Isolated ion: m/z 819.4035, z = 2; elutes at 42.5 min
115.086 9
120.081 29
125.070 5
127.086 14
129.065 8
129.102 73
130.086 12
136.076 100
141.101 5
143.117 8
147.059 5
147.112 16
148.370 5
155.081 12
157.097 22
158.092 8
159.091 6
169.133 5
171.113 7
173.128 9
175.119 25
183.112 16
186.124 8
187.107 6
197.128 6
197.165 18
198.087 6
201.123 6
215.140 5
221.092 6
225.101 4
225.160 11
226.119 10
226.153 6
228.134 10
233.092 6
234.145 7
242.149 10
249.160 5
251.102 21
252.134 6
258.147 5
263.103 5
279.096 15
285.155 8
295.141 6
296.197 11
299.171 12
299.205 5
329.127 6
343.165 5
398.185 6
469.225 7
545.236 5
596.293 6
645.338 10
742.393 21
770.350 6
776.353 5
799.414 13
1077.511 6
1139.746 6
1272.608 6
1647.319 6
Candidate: GVAGLYDYGPPGC[Propionamide]AVK
Certainty: 70%
Other possibilities: -
Observed mass: 1636.792 Da
Ions assigned: y1 147.112, y6 645.338, y7 742.393, y8 799.414, y10 1077.511, b2 157.097, b3 228.134, b4 285.155, y1-NH3 130.086, y3-H2O 299.205, a2 129.102, AGL internal 242.149, GPP internal 252.134, PGC[Propionamide] internal 329.127, immonium Y 136.076

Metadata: Protein digestion was performed with trypsin. Peptides were fragmented with HCD.